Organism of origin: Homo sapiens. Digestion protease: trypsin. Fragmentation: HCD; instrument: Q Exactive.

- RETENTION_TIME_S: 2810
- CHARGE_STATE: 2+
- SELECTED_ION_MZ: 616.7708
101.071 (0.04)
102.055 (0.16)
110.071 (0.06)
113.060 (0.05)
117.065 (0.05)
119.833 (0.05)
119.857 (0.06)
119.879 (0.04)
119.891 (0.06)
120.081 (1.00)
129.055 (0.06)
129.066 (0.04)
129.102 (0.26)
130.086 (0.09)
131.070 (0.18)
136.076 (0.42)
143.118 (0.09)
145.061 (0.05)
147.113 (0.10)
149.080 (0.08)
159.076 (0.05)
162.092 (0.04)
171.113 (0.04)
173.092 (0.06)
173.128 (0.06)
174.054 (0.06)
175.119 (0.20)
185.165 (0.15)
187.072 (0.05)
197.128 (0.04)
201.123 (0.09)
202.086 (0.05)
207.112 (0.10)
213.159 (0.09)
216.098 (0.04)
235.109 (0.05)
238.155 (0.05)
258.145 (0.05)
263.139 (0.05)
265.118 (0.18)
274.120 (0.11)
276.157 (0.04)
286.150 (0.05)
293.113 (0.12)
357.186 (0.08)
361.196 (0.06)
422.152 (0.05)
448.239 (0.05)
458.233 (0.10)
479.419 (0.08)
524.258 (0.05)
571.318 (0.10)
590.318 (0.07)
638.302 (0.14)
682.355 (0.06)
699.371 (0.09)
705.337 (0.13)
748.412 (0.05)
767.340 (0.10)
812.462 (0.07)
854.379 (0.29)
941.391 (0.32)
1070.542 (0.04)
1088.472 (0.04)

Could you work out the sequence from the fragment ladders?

The neutral mass calculated from the precursor m/z 616.7708 and charge 2+ is 1231.527 Da.

y ladder, starting at 19.018 for water plus a proton, read from the C-terminus:
y1 175.119: +156.101 = R
y2 361.196: +186.077 = W
y3 524.258: +163.062 = Y
y4 638.302: +114.044 = N
y5 767.340: +129.038 = E
y6 854.379: +87.039 = S
y8 1088.472: +234.093 = maybe A + Y, or F + S, or H + P; order not shown
Last y -> MH+ (whole peptide): 144.06 = maybe G + S; order not shown

These singly charged ions give only part of the sequence: [144.06 Da][234.093 Da]SENYWR.

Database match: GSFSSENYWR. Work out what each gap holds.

144.06: GS, 144.053 by calculation
234.093: FS, 234.100 by calculation
The peptide's calculated mass is 1231.526 Da.

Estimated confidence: 99%
Marked peaks: Imm-E at 102.055, a2 at 117.065, Imm-F at 120.081, Imm-Y at 136.076, b2 at 145.061, y1 at 175.119, b3-H2O at 274.120, y2 at 361.196, y3 at 524.258, y4 at 638.302, y5 at 767.340, y6 at 854.379, y7 at 941.391, y8 at 1088.472